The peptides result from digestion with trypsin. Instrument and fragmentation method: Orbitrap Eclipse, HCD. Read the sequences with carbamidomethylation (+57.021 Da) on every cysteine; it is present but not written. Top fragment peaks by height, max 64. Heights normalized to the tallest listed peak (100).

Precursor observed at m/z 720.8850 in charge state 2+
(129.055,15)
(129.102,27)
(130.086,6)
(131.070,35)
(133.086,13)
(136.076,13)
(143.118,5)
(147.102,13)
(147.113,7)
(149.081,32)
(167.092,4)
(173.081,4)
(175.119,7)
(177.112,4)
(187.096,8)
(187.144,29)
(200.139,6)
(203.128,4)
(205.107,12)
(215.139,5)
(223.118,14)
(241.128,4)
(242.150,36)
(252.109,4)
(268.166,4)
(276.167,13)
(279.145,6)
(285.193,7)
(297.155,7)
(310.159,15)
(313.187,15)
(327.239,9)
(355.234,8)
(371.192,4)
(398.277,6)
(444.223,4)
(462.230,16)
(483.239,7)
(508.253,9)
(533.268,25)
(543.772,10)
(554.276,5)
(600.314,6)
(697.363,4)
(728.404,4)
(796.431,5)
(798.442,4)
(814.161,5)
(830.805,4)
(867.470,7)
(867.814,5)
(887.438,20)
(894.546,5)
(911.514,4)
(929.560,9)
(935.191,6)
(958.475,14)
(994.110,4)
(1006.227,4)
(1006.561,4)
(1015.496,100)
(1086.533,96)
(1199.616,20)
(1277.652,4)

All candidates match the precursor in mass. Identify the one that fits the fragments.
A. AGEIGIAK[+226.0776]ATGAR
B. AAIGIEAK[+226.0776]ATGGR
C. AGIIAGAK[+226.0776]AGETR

Answer C: AGIIAGAK[+226.0776]AGETR. Compare the matched b and y ions: 2 for A, 4 for B and 15 for C.

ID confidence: strong, 90%
What each peak is: 175.119 y1, 242.150 b3, 276.167 y2, 313.187 internal IAGA, 327.239 a4, 355.234 b4, 444.223 y6++, 462.230 y4, 483.239 internal GAK[+226.0776], 508.253 y8++, 533.268 y5, 543.772 y9++, 554.276 internal AGAK[+226.0776], 600.314 y10++, 887.438 y6, 958.475 y7, 1015.496 y8, 1086.533 y9, 1199.616 y10